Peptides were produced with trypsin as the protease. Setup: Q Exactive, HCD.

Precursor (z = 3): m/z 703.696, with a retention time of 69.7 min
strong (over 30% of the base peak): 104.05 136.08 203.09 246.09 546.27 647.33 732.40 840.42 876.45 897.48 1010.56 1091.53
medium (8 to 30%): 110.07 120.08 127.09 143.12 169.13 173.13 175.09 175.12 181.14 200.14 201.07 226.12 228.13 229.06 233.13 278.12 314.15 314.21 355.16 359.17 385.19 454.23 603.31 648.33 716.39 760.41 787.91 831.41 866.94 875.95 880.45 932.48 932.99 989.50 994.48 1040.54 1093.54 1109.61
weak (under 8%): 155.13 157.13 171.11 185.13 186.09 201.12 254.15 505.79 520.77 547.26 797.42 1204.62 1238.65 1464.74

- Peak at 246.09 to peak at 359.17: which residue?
  The gap amounts to 113.08; the matching residue is leucine or isoleucine (L/I) at residue mass 113.08.

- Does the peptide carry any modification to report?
  Yes, specifically a heavy SILAC label on R19.

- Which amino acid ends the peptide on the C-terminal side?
  Arginine, i.e. R.

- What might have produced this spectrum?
  MNLASEPQEVLHIGSAHNR[Label:13C(6)]
How sure: 99%

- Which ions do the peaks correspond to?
  104.05 -> Imm-M | 110.07 -> Imm-H | 143.12 -> int IG-CO | 157.13 -> int LA-CO | 171.11 -> int IG | 181.14 -> y1 | 185.13 -> int LA | 200.14 -> int NL-CO | 226.12 -> int PQ | 228.13 -> int NL | 229.06 -> b2-NH3 | 246.09 -> b2 | 355.16 -> int EPQ | 359.17 -> b3 | 454.23 -> int PQEV | 505.79 -> y9²⁺ | 647.33 -> y6 | 732.40 -> y13²⁺ | 760.41 -> y7 | 787.91 -> y14-H2O²⁺ | 831.41 -> y15-H2O²⁺ | 840.42 -> y15²⁺ | 866.94 -> y16-H2O²⁺ | 875.95 -> y16²⁺ | 880.45 -> y8-NH3 | 897.48 -> y8 | 932.48 -> y17²⁺ | 989.50 -> y18²⁺ | 1010.56 -> y9 | 1109.61 -> y10 | 1238.65 -> y11

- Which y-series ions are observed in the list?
  y1, y6, y7, y8, y9, y10, y11, y13, y15, y16, y17 and y18.

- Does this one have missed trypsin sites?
  Missed cleavages: none.

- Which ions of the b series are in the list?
  b2 and b3.